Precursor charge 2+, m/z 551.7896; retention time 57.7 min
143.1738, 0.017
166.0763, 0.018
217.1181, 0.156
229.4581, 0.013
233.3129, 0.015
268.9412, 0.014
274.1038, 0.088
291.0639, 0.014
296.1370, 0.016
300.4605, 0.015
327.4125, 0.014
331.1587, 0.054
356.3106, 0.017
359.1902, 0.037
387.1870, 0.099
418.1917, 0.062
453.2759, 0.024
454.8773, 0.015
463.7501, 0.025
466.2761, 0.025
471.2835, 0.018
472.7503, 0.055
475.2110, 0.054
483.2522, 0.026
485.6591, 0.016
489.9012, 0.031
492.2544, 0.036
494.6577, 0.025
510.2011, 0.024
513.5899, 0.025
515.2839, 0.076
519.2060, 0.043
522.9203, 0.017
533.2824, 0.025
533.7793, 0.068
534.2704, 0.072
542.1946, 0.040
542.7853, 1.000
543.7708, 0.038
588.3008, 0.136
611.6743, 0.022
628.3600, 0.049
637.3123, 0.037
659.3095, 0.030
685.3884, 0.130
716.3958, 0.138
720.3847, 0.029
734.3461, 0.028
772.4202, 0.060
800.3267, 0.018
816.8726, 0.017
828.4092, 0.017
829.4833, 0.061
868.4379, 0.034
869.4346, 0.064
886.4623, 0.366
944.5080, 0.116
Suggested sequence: SADLKLGSNPT
P(correct): 0.99
Modified residues: none
Calculated monoisotopic mass: 1101.5666 Da
Backbone bonds with an ion: 9 of 10
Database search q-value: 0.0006
Protein match: Bactericidal permeability-increasing protein (BPI, P17213)
Protein positions: 145-155
Protein's organism: Homo sapiens
Precursor neutral mass: 1101.565 Da
Annotation:
| m/z | ion |
|---|---|
| 217.1181 | y2 |
| 274.1038 | b3 |
| 331.1587 | y3 |
| 359.1902 | a4 |
| 387.1870 | b4 |
| 418.1917 | y4 |
| 463.7501 | y9-H2O 2+ |
| 472.7503 | y9 2+ |
| 475.2110 | y5 |
| 483.2522 | b10-H2O 2+ |
| 492.2544 | b10 2+ |
| 515.2839 | b5 |
| 542.7853 | prec-H2O 2+ |
| 588.3008 | y6 |
| 628.3600 | b6 |
| 685.3884 | b7 |
| 716.3958 | y7 |
| 772.4202 | b8 |
| 829.4833 | y8 |
| 868.4379 | b9-H2O |
| 869.4346 | b9-NH3 |
| 886.4623 | b9 |
| 944.5080 | y9 |

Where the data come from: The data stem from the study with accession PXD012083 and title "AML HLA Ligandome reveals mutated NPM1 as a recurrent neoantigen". The analysed material came from Homo sapiens. Conditions of this sample: material: peripheral blood mononuclear cells; clinical group: acute myeloid leukemia; extract: HLA-bound peptides (immunoprecipitation). There was no protease digestion in this experiment. Fragmentation type: CID.